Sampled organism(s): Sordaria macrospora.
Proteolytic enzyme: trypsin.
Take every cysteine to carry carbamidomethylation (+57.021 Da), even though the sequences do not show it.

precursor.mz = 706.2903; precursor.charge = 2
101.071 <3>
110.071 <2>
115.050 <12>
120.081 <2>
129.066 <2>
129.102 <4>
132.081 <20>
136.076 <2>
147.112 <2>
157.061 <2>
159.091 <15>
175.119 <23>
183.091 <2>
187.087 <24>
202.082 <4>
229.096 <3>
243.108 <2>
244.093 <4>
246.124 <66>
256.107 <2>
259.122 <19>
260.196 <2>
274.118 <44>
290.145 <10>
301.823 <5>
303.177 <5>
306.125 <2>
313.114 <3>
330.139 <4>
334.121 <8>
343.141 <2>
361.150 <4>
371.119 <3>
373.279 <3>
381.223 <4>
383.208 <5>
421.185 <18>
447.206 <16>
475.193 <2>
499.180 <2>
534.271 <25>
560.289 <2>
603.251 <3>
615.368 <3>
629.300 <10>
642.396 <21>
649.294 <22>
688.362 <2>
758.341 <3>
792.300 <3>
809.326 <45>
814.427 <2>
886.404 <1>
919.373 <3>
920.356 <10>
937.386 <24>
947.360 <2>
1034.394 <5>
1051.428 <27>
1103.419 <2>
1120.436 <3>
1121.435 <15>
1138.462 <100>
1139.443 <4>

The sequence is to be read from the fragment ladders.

Precursor (2+) at m/z 706.2903: neutral mass 1410.566 Da.

Start at 19.018 (water plus a proton) and follow the y series from the C-terminus:
y1 175.119: +156.101 = R
y2 290.145: +115.026 = D
y3 421.185: +131.040 = M
y4 534.271: +113.086 = L/I
y5 649.294: +115.023 = D
y6 809.326: +160.032 = C(+57.02)
y7 937.386: +128.060 = Q
y8 1051.428: +114.042 = N
y9 1138.462: +87.034 = S
Spacing between the final y ion and MH+: 273.11 = a gap that fits C(+57.02) + L/I, or S + W (order open)

b ladder, starting at 1.007 for a proton, read from the N-terminus:
b2 274.118: +273.111 = a gap that fits C(+57.02) + L/I, or S + W (order open)
b3 361.150: +87.032 = S
b4 475.193: +114.043 = N
b5 603.251: +128.058 = Q

The steps fix <273.111>SNQCDLMDR, where a mass stands for residues that they leave open. Each L may be isoleucine.

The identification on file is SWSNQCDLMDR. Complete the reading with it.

273.111: SW, 273.111 by calculation
The peptide's calculated mass is 1410.566 Da.

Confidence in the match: 99%
Fragment ions:
101.07 imm Q
159.09 imm W
175.12 y1
202.08 int SN
243.11 int NQ
246.12 a2
256.11 b2-H2O
274.12 b2
290.15 y2
330.14 int SNQ
343.14 b3-H2O
361.15 b3
421.19 y3
475.19 b4
534.27 y4
603.25 b5
649.29 y5
792.30 y6-NH3
809.33 y6
919.37 y7-H2O
920.36 y7-NH3
937.39 y7
1034.39 y8-NH3
1051.43 y8
1121.44 y9-NH3
1138.46 y9